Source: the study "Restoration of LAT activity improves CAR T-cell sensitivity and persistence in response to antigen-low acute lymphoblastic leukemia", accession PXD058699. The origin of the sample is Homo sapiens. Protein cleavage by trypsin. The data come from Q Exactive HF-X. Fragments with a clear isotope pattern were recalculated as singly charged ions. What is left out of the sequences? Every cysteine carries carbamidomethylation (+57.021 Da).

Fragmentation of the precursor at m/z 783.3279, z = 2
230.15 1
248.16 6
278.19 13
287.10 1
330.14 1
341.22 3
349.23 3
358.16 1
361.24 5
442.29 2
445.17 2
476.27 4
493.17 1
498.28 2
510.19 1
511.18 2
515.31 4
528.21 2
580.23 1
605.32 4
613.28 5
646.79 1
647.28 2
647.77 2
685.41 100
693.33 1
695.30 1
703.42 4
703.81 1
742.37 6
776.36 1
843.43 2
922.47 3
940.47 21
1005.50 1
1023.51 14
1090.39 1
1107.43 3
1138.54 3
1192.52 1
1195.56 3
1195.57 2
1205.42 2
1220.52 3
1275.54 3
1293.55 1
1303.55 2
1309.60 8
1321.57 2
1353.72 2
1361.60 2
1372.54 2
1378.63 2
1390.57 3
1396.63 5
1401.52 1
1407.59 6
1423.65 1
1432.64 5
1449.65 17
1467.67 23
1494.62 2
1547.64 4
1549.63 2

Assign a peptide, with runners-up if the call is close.
ASNGDT(+79.97)PTHEDLTK
Certainty: 99%

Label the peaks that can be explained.
y2-18 230.15, y2 248.16, NGD internal 287.10, b4 330.14, EDL internal 358.16, y3 361.24, b5 445.17, y4 476.27, b6-98 528.21, y5 605.32, y11^2 647.28, PTHEDL internal 693.33, y6 742.37, y7 843.43, y8-18 922.47, y8 940.47, y9-98 1023.51, b10 1090.39, b11-98 1107.43, y10-98 1138.54, y11-98 1195.56, b11 1205.42, b12-98 1220.52, y11-18 1275.54, y11 1293.55, y12-98 1309.60, b13-98 1321.57, y12-17 1390.57, y13-98 1396.63, b13-18 1401.52, y12 1407.59, y13 1494.62

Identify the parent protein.
Protein 4.1 (EPB41, P11171), residues 55 to 68.

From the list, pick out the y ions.
y2, y3, y4, y5, y6, y7, y8, y11, y12 and y13.

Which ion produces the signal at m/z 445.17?
The peak at m/z 445.17 belongs to b5, i.e. the first 5 residues (ASNGD), charge 1+.

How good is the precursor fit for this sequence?
The theoretical m/z is 783.3276, which gives an error of +0.4 ppm.